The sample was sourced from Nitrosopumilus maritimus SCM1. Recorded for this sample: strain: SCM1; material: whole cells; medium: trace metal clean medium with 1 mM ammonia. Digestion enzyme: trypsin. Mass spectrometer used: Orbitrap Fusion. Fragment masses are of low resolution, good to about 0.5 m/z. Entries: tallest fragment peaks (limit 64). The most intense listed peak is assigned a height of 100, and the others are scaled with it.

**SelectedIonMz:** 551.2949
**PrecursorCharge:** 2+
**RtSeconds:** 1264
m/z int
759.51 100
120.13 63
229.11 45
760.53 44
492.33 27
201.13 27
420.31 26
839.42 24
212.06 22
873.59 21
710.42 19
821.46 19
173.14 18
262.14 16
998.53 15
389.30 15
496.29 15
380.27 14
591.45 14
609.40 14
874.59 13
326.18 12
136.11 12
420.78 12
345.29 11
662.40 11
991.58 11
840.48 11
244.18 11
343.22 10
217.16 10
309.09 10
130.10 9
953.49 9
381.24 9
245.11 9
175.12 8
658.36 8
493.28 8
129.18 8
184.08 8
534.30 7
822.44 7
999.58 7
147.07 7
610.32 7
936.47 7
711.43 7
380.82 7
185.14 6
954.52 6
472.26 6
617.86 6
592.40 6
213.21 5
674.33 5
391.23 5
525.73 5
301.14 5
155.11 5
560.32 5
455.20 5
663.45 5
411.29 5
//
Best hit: NNNPAVFGIR (0.99)
Modifications: none
Elemental formula: C48H76N16O14
Mass error: +2.3 ppm
Share of listed intensity explained: 50%
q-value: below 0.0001
From protein: Probable translation initiation factor IF-2 (infB, A9A2Z7)
Position in protein: 479-488
Species: Nitrosopumilus maritimus
Residues the ladder does not order: G8-I9
Explained peaks: 120.13 imm. F | 175.12 y1 | 201.13 a2 | 212.06 b2-17 | 229.11 b2 | 326.18 b3-17 | 343.22 b3 | 345.29 y3 | 380.27 y7^2+ | 492.33 y4 | 591.45 y5 | 610.32 b6 | 662.40 y6 | 663.45 y6 isotope | 759.51 y7 | 760.53 y7 isotope | 873.59 y8 | 874.59 y8 isotope